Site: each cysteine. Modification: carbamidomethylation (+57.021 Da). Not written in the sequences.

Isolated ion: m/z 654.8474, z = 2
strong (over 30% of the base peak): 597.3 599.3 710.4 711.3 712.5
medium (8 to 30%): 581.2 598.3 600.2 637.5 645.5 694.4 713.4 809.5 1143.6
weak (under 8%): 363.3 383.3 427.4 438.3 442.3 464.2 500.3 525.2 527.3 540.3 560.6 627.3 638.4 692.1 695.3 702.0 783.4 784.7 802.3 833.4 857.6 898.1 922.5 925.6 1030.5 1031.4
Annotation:
500.3: b5
540.3: y5
581.2: b6-H2O
597.3: y6
598.3: y6 M+1
599.3: b6
600.2: b6 M+1
694.4: b7-H2O
695.3: b7-H2O M+1
710.4: y7
711.3: y7 M+1
712.5: b7
713.4: b7 M+1
809.5: y8
922.5: y9
1030.5: b11
1143.6: b12
Candidates:
1) VADTLVIGGGM[Oxidation]LF: 99%
PTMs: oxidation on M11
Elemental formula: C59H97N13O18S
Mass error: +0.6 ppm
Matched intensity: 81%
Bond coverage: 7 of 12
Protein's organism: Cutibacterium granulosum
Neutral mass: 1307.680 Da

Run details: Material from Cutibacterium granulosum DSM 20700 was analysed. The protease here was trypsin. Fragmentation: CID; instrument: Orbitrap Fusion Lumos. Fragment m/z values are accurate only to about 0.5.